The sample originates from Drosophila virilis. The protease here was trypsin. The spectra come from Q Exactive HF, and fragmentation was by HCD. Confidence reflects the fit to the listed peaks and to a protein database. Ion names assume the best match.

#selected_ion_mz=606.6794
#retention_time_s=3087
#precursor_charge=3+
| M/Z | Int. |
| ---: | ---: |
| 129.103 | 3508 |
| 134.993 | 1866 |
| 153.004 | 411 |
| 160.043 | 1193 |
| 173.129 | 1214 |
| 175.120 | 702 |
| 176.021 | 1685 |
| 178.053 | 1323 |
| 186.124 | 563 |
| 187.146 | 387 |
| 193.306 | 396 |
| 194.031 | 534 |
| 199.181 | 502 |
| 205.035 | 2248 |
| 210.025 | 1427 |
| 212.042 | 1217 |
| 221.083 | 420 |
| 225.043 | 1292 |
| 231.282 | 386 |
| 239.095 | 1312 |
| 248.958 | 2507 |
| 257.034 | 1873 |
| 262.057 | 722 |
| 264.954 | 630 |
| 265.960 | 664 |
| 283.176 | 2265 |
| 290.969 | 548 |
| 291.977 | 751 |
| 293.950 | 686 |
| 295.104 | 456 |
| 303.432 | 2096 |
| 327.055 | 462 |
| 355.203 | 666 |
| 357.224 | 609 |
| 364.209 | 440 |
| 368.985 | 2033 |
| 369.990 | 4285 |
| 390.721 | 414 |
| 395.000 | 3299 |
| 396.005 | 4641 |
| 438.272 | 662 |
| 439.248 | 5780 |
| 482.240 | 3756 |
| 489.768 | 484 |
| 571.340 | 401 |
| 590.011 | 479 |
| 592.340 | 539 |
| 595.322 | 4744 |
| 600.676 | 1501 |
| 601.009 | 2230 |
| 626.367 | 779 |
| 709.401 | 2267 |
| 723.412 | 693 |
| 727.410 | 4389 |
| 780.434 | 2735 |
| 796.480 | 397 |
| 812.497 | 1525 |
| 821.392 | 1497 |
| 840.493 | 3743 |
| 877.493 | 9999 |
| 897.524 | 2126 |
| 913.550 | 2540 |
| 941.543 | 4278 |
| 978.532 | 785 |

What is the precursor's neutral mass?
The value is 1817.016 Da, the product of (m/z − 1.00728) and 3.

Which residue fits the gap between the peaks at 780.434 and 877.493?
The gap amounts to 97.059; the matching residue is proline (P) at residue mass 97.053.

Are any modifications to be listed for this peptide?
None.

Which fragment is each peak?
y8 877.493 | y8^2 439.248 | y5 595.322 | b7 727.410 | b9 941.543 | y4 482.240 | b8 840.493 | y7 780.434 | a9 913.550 | b7-H2O 709.401 | PGK internal 283.176 | prec-NH3^3 601.009 | a8 812.497 | prec-H2O^3 600.676 | a2 173.129 | y9 978.532 | b6 626.367 | y1 175.120 | y6 723.412 | b7-H2O^2 355.203 | b3 357.224 | GK internal 186.124 | y9^2 489.768 | b7^2 364.209 | y7^2 390.721

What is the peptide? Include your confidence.
SIRPTATLTPGKLGSYR [0.99]